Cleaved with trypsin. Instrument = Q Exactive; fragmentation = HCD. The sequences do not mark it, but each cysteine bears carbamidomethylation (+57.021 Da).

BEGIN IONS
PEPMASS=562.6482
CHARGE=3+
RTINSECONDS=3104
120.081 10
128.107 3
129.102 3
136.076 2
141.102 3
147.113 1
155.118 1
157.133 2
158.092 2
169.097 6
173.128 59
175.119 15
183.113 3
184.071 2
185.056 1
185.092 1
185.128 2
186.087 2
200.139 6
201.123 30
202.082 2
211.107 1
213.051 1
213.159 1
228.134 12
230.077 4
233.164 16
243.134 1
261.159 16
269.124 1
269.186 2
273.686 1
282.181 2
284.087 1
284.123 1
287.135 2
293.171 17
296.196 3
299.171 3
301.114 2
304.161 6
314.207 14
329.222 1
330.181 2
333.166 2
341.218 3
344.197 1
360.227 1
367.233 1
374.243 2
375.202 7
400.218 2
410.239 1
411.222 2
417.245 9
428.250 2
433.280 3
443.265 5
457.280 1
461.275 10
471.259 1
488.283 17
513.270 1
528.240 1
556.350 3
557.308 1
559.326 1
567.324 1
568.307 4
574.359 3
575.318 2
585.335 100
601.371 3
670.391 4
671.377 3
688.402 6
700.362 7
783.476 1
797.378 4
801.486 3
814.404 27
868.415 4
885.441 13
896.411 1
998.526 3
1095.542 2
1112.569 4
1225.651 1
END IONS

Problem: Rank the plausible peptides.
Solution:
1) TVLFINLANDPAIER (confidence 0.99)

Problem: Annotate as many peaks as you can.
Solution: 120.081 = immonium F; 141.102 = internal PA-CO; 157.133 = internal LA-CO; 158.092 = y1-NH3; 169.097 = internal PA; 173.128 = a2; 175.119 = y1; 183.113 = b2-H2O; 185.128 = internal LA; 186.087 = internal AN; 200.139 = internal IN-CO; 201.123 = b2; 202.082 = internal ND-CO; 213.159 = internal VL; 228.134 = internal IN; 230.077 = internal ND; 233.164 = internal LF-CO; 243.134 = internal IE; 261.159 = internal LF; 282.181 = internal PAI; 284.123 = internal DPA; 287.135 = y2-NH3; 293.171 = y5++; 296.196 = b3-H2O; 299.171 = internal NLA; 301.114 = internal AND; 304.161 = y2; 314.207 = b3; 341.218 = internal INL; 360.227 = internal VLF; 374.243 = internal LFI; 375.202 = internal FIN; 400.218 = y3-NH3; 411.222 = internal PAIE; 417.245 = y3; 433.280 = a4; 443.265 = b4-H2O; 461.275 = b4; 471.259 = y4-NH3; 488.283 = y4; 556.350 = b5-H2O; 567.324 = y5-H2O; 568.307 = y5-NH3; 574.359 = b5; 585.335 = y5; 670.391 = b6-H2O; 671.377 = b6-NH3; 688.402 = b6; 700.362 = y6; 783.476 = b7-H2O; 797.378 = y7-NH3; 801.486 = b7; 814.404 = y7; 868.415 = y8-NH3; 885.441 = y8; 998.526 = y9; 1095.542 = y10-NH3; 1112.569 = y10; 1225.651 = y11